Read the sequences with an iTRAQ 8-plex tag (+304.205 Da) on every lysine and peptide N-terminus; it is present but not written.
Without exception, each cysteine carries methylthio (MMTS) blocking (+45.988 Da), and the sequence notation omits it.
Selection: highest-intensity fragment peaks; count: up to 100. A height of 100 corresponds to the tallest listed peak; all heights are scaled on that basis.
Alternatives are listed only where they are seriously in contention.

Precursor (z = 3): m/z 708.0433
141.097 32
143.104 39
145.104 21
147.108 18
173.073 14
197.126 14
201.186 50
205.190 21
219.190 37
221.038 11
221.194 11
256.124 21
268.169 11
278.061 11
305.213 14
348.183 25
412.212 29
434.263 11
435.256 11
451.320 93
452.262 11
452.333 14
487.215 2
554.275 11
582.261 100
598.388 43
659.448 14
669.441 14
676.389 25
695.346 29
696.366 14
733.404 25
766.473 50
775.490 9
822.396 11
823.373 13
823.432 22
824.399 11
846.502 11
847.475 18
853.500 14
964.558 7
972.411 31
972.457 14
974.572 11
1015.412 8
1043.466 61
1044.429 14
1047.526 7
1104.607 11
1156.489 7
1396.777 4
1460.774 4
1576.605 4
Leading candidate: GCALQCAILSPAFK (confidence 0.99)
Elemental formula: C79[13C]14H156N22[15N]2O23S4 | Intensity explained: 39% | Cleavages seen: 8 of 13 | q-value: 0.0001 | Neutral mass: 2121.108 Da | Order not shown by the fragments: G1-A3, Q5-C6, P11-A12
Interpreted peaks: y1 451.32, y2 598.39, y4 766.47, y5 853.50, b3 582.26, b4 695.35, b6 972.41, b7 1043.47, a3 554.28, whole tag 305.21

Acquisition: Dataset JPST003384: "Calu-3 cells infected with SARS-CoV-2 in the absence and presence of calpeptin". Taxon: Homo sapiens. Experimental condition: strain: Calu-3; material: cells. The enzyme used for digestion was trypsin. The instrument in this experiment was TripleTOF 5600.